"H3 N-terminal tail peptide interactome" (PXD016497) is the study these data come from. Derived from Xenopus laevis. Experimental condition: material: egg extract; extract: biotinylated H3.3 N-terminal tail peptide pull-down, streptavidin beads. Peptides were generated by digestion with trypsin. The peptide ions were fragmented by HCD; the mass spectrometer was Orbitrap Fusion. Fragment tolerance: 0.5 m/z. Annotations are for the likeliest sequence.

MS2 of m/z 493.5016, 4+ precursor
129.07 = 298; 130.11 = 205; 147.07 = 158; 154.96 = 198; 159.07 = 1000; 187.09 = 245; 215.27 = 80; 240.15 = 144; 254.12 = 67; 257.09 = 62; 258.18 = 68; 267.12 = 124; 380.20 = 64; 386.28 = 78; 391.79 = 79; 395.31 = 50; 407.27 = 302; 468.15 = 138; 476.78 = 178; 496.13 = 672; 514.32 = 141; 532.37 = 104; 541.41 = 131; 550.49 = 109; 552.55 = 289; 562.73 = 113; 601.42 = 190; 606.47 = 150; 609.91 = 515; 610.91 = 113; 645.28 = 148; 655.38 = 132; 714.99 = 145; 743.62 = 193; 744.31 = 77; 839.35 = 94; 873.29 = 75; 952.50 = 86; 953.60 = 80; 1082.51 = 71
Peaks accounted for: 159.07: imm(W), 496.13: y13+++, 609.91: y10++, 407.27: y10+++, 129.07: y1-H2O, 187.09: b2, 743.62: y13++, 476.78: y8++, 147.07: y1, 645.28: y5, 714.99: y12++, 514.32: y4-NH3, 468.15: b4-H2O, 541.41: y9++, 532.37: y9-H2O++, 839.35: y7, 952.50: y8, 391.79: y6++, 386.28: y3-NH3, 258.18: y2-NH3, 257.09: y2-H2O
Candidate: EGLWGPIHELGHNQQQK, almost certain, 99%
Chemical formula: C87H131N27O26; Calculated mass: 1969.9759 Da; Precursor mass error: +0.7 ppm; Bond coverage: 10 of 16; Neutral mass: 1969.977 Da